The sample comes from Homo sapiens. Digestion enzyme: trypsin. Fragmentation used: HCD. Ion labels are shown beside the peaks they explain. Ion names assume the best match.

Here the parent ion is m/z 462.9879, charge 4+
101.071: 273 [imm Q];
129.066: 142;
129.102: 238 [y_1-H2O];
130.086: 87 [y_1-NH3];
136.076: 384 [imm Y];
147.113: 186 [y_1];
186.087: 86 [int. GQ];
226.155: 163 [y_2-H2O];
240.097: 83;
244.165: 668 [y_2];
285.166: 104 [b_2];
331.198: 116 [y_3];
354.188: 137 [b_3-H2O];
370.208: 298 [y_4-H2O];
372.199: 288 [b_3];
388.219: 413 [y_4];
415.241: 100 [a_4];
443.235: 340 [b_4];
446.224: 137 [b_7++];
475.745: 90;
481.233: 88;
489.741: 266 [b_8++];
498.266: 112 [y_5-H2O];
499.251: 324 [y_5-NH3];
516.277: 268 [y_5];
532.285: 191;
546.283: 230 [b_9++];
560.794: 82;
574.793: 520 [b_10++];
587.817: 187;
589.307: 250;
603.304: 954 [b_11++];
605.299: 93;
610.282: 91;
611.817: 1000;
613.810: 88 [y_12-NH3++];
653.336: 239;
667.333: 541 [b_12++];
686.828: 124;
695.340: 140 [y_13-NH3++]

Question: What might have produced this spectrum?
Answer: RQSAYERSLGGQQGSPK (firm, 99%)

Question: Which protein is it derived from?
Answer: IQ motif and SEC7 domain-containing protein 1 (IQSEC1, Q6DN90), residues 403 to 419.

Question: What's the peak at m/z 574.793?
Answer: The ion observed at m/z 574.793 is b_10++. It represents the first 10 residues (RQSAYERSLG), charge 2+.

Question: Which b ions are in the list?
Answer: b2, b3, b4, b7, b8, b9, b10, b11 and b12.